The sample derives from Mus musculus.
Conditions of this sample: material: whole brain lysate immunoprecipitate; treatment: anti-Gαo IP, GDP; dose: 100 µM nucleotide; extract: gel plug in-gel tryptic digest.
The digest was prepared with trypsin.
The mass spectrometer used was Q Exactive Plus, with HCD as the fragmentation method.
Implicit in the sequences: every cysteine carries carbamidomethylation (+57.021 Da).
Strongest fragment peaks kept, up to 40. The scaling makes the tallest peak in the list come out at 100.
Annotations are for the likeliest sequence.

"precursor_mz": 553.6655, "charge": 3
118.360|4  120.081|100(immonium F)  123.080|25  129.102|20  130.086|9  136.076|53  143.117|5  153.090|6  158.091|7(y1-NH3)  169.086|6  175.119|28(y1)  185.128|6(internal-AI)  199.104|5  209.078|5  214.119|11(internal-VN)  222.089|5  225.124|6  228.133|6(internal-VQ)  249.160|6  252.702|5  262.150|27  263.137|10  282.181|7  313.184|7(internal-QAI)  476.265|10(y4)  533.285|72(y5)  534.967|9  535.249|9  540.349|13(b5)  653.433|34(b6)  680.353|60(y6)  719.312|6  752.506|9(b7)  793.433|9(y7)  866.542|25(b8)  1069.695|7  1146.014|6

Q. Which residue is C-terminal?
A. That is arginine (R).

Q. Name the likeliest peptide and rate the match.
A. KVQAILVNIFGGIMR (firm)

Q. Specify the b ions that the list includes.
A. b5, b6, b7 and b8.

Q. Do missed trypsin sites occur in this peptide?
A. 1 missed, following K1.